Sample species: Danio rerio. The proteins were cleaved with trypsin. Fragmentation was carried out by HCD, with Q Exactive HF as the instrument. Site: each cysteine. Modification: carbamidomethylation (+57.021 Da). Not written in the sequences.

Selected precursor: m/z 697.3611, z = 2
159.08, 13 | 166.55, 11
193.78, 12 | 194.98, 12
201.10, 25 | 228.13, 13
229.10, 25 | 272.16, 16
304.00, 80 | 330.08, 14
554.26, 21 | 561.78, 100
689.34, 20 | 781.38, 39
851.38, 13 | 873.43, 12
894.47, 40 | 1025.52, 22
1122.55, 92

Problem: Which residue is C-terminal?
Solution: Residue: arginine (R).

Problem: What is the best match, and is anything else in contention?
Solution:
1) TGLPMINLYTDR (near certain, 99%)

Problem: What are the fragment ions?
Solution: 554.26 [y4]; 781.38 [y6]; 894.47 [y7]; 1122.55 [y9]; 561.78 [y9²⁺]; 159.08 [b2]; 272.16 [b3]; 201.10 [internal-PM-CO]; 228.13 [internal-IN]; 229.10 [internal-PM]

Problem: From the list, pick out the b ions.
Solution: b2 and b3.

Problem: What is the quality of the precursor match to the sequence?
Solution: Calculated m/z: 697.3608; error: +0.4 ppm.